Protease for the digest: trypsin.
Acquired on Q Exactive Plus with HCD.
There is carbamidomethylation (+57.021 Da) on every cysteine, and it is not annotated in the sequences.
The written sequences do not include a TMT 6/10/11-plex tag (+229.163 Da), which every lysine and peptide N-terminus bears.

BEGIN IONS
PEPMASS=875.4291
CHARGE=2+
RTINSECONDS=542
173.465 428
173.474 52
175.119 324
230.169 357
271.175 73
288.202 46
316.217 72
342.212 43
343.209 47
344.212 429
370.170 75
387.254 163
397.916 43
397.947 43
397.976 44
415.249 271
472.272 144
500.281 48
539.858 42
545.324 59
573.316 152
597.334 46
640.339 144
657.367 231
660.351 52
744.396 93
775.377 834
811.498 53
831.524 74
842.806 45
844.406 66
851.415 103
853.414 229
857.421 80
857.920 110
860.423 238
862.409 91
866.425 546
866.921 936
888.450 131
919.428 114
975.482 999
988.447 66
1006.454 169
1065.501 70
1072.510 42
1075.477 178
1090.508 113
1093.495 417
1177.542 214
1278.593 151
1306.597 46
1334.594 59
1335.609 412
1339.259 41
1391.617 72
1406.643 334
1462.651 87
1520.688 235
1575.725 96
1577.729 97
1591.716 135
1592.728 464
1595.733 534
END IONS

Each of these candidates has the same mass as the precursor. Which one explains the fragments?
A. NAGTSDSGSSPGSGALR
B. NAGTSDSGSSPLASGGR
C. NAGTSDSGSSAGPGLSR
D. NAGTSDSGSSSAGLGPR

(A)
Counting the matched b and y ions gives 25 for A, 21 for B, 21 for C and 21 for D.

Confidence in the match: 0.99
Peak labels: 175.119 y1+, 288.202 y2+, 657.367 y7+, 744.396 y8+, 888.450 y10+, 975.482 y11+, 1090.508 y12+, 1177.542 y13+, 1278.593 y14+, 1335.609 y15+, 1406.643 y16+, 344.212 b1+, 415.249 b2+, 472.272 b3+, 573.316 b4+, 660.351 b5+, 775.377 b6+, 862.409 b7+, 919.428 b8+, 1006.454 b9+, 1093.495 b10+, 1334.594 b13+, 1391.617 b14+, 1462.651 b15+, 1575.725 b16+, 271.175 y2-NH3+, 342.212 y3-NH3+, 640.339 y7-NH3+, 1072.510 y12-H2O+, 844.406 b7-H2O+, 988.447 b9-H2O+, 1075.477 b10-H2O+, 316.217 a1+, 387.254 a2+, 545.324 a4+, 1065.501 a10+, 1306.597 a13+, 866.425 precursor-H2O++, 866.921 precursor-NH3++, 370.170 int PGSGA, 230.169 tag ion